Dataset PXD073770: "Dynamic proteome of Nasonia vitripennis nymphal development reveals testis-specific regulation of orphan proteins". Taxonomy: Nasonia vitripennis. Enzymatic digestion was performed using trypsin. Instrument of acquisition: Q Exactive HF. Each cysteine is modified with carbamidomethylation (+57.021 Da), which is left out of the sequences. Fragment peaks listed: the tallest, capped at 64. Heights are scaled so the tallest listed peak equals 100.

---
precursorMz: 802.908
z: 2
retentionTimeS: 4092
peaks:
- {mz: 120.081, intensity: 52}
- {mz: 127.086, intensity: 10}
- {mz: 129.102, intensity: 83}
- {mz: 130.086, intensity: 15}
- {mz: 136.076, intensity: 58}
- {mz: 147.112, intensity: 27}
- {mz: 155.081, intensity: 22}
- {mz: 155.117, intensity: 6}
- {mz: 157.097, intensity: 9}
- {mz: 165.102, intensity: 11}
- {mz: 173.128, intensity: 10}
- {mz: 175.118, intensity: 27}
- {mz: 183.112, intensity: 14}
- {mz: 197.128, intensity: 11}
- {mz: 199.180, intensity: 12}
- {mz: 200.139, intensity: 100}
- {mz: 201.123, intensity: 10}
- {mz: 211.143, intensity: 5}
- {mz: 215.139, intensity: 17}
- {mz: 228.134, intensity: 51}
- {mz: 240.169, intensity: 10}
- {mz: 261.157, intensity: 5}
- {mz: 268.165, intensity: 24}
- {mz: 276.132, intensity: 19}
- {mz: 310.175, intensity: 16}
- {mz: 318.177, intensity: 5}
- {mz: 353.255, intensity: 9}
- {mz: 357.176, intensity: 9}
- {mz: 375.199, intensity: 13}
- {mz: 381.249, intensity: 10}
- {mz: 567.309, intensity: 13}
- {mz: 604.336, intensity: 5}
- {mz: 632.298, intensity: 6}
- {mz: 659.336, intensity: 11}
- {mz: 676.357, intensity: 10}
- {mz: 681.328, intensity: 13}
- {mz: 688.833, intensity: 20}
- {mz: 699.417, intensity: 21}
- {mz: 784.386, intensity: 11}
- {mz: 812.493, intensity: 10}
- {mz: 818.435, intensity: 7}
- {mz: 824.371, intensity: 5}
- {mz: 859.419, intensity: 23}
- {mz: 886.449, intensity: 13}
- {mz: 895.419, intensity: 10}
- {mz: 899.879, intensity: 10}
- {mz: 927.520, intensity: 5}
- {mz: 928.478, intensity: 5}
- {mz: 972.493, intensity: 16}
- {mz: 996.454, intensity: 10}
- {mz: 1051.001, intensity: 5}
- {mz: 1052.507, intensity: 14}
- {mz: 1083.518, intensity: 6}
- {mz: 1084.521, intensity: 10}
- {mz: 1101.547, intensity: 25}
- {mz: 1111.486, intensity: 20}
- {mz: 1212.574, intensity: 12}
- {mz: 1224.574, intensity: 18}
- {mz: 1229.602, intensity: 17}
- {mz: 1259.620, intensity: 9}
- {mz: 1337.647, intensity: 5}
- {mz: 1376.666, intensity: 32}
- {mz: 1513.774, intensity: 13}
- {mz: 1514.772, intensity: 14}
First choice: GPILIDTANFSEEAK (confidence 90%)
Elemental formula: C71H113N17O25
Calculated mass: 1603.8094 Da
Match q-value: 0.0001
Measured neutral mass: 1603.801 Da
Order taken from the database: G1-P2, N9-A14
Matched peaks:
Imm-F: 120.08
a2: 127.09
y1-H2O: 129.10
y1-NH3: 130.09
y1: 147.11
b2: 155.08
y2-H2O: 200.14
y2-NH3: 201.12
a3: 240.17
b3: 268.17
a4: 353.26
b4: 381.25
y7: 824.37
y8: 895.42
y9: 996.45
y10: 1111.49
y11: 1224.57
y12: 1337.65
Another precursor seems to contribute: NIFQEIYEKEYK, charge 2, m/z 802.41; its peaks: b2 228.13, y2 310.18, b3 375.20, y4 567.31, b5 632.30, y6 859.42, y8 1101.55, y9 1229.60, y10 1376.67